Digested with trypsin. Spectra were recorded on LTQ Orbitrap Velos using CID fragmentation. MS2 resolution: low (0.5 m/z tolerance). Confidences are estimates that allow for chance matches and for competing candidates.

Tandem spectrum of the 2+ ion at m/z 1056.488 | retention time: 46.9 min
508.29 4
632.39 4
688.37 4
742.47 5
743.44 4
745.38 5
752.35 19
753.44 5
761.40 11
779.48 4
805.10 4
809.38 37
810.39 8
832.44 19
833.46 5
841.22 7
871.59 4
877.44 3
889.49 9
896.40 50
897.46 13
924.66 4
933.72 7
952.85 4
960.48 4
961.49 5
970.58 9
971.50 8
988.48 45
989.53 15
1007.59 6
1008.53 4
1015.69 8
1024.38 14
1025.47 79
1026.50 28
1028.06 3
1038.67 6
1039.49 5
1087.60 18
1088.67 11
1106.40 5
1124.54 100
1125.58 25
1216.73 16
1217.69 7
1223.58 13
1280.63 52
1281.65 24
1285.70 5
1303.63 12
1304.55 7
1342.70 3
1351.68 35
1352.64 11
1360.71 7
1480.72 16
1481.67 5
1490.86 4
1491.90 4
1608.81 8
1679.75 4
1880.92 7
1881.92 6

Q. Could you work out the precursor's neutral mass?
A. It comes to 2110.961 Da, via (m/z − 1.00728) × 2.

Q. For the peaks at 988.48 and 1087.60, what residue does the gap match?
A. The gap is 99.12, which matches valine (V), residue mass 99.07.

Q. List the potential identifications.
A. FVADAQEAGVVESGPM[Oxidation]FEGR
Match confidence: confident
Also possible: none found

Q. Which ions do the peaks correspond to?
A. 1124.54 y10; 1025.47 y9; 1280.63 y12; 896.40 y8; 988.48 b10; 809.38 y7; 1351.68 y13; 1026.50 y9 isotope; 1125.58 y10 isotope; 1281.65 y12 isotope; 832.44 b8; 752.35 y6; 1087.60 b11; 1480.72 y14; 1216.73 b12; 989.53 b10 isotope; 1223.58 y11; 897.46 y8 isotope; 1303.63 b13; 761.40 b7; 1352.64 y13 isotope; 1088.67 b11 isotope; 889.49 b9; 970.58 b10-H2O; 1608.81 y15; 810.39 y7 isotope; 1217.69 b12 isotope; 1880.92 b18; 1360.71 b14; 1304.55 b13 isotope; 1881.92 b18 isotope; 1007.59 y9-H2O; 833.46 b8 isotope; 1285.70 b13-H2O; 1481.67 y14 isotope; 753.44 y6 isotope; 632.39 b6; 1679.75 y16; 960.48 a10; 508.29 y4; 805.10 y15(2+); 1342.70 b14-H2O

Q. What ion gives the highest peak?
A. Identity of m/z 1124.54: y10 - the last 10 residues (VESGPMFEGR), charge 1+.

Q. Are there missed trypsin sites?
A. No missed sites.